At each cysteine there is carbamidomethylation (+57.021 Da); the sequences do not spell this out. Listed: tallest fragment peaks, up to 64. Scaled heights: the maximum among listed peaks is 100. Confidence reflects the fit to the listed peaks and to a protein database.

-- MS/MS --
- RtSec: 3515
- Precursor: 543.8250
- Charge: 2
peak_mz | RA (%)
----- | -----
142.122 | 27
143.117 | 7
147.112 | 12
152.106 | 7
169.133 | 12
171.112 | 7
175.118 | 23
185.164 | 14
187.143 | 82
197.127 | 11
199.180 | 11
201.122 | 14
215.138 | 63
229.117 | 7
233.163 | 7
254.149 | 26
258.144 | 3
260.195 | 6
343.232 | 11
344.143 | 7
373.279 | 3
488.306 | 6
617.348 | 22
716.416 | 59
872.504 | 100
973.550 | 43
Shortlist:
1) LTGVVEDLLK, 99%
Calculated monoisotopic mass: 1085.6332 Da
Error: +2.0 ppm
Intensity explained: 79%
Cleavages seen: 8 of 9
Observed mass: 1085.635 Da
Residues the ladder does not order: G3-V4
Marked peaks:
147.112 → y1
187.143 → a2
197.127 → b2-H2O
201.122 → int VE-CO
215.138 → b2
229.117 → int VE
254.149 → b3-H2O
258.144 → int TGV
260.195 → y2
344.143 → int VED
373.279 → y3
488.306 → y4
617.348 → y5
716.416 → y6
872.504 → y8
973.550 → y9

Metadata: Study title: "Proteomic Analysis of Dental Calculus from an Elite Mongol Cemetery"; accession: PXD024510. Experimental condition: organism: Homo sapiens; material: dental calculus (archaeological); extract: SP3 protein extraction, trypsin digest. Digestion was done with trypsin. The instrument used was Q Exactive.